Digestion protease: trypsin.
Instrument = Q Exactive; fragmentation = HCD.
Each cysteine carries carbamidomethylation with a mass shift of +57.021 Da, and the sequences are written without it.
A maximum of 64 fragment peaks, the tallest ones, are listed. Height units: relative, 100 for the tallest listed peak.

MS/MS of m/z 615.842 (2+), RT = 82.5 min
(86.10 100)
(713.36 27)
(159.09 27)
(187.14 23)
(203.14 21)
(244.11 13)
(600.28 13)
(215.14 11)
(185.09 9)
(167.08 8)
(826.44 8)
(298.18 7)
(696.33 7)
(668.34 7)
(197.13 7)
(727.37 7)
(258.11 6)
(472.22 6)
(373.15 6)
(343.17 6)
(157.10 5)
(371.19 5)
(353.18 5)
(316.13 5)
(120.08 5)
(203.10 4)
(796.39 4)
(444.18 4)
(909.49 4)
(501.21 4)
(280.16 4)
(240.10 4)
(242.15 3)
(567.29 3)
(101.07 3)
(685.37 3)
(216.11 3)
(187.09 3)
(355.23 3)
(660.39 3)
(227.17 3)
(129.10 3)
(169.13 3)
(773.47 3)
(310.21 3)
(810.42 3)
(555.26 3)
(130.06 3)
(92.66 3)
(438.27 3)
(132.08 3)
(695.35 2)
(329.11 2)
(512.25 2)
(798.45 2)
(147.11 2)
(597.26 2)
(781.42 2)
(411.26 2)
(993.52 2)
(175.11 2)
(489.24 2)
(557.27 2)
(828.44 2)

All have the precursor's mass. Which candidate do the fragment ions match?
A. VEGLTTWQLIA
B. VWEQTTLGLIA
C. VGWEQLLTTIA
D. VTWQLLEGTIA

VGWEQLLTTIA, listed as C.

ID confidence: 0.99
Interpreted peaks: 86.10 L/I immonium | 101.07 Q immonium | 129.10 a2 | 157.10 b2 | 159.09 W immonium | 175.11 int(TT-CO) | 185.09 int(TT-H2O) | 187.14 int(LT-CO) | 197.13 int(LT-H2O) | 203.10 int(TT) | 203.14 y2 | 215.14 int(LT) | 216.11 int(GW-CO) | 227.17 int(LL) | 240.10 int(EQ-H2O) | 242.15 int(QL) | 244.11 int(GW) | 258.11 int(EQ) | 316.13 int(WE) | 343.17 b3 | 353.18 int(EQL-H2O) | 355.23 int(QLL) | 371.19 int(EQL) | 373.15 int(GWE) | 472.22 b4 | 501.21 int(GWEQ) | 557.27 int(WEQL) | 600.28 b5 | 685.37 a6 | 695.35 b6-H2O | 696.33 b6-NH3 | 713.36 b6 | 798.45 a7 | 826.44 b7 | 909.49 b8-H2O